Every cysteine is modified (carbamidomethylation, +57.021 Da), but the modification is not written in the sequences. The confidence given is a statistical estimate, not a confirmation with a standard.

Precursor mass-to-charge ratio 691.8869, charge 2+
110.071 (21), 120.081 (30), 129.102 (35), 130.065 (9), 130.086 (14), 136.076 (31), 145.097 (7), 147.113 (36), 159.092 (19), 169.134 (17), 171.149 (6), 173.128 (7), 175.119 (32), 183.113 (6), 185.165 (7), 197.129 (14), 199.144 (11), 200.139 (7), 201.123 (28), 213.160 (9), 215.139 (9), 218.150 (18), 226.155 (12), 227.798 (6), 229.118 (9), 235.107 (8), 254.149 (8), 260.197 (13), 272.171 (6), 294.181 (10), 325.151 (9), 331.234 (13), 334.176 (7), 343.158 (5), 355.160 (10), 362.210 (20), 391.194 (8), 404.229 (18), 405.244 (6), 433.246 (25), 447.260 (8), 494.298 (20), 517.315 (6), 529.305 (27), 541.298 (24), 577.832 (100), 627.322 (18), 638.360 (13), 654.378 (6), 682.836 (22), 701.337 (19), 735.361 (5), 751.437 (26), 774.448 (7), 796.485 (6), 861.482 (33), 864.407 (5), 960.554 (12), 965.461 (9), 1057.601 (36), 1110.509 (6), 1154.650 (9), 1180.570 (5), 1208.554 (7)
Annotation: [(147.113, "y1+ +K"), (218.150, "y2+ +A"), (404.229, "y3+ +W"), (517.315, "y4+ +I"), (774.448, "y7+ +GSI"), (861.482, "y8+ +S"), (960.554, "y9+ +V"), (1057.601, "y10+ +P"), (529.305, "y10++"), (1154.650, "y11+ +P"), (577.832, "y11++"), (229.118, "b2+ +DL"), (129.102, "y1-H2O+"), (130.086, "y1-NH3+"), (200.139, "y2-H2O+"), (735.361, "b8-H2O+"), (201.123, "a2+"), (294.181, "internal PPV"), (541.298, "internal PVSGSI"), (159.092, "immonium W")]
Best hit: DLPPVSGSIIWAK (99%)
Formula: C65H103N15O18; Matched intensity: 46%; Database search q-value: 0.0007; Source protein: Cytoplasmic dynein 1 heavy chain 1 (Dync1h1, Q9JHU4); Residues: 638-650; Species: Mus musculus; Measured neutral mass: 1381.759 Da

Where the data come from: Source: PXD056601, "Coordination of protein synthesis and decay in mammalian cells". The origin of the sample is Mus musculus. Cleavage enzyme: trypsin. Which instrument and fragmentation? Orbitrap Exploris 480 and HCD.